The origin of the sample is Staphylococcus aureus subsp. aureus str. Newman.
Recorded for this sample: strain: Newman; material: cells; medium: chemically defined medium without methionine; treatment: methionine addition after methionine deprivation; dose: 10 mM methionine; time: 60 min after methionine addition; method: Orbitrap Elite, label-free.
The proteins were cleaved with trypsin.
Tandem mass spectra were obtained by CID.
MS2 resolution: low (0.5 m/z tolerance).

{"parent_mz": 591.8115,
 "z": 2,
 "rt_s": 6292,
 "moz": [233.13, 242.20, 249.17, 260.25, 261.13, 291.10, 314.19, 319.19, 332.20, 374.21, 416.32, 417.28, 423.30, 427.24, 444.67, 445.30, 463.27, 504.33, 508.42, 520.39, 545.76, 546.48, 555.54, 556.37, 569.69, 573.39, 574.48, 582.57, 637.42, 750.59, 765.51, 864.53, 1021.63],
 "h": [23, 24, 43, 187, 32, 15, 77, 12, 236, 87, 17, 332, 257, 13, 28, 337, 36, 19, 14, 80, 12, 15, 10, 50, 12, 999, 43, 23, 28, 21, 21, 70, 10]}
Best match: [Carbamidomethyl]-NFNIEFITK
Conf.: 35%
Precursor neutral mass: 1181.608 Da
Peaks accounted for:
637.42	y5
750.59	y6
864.53	y7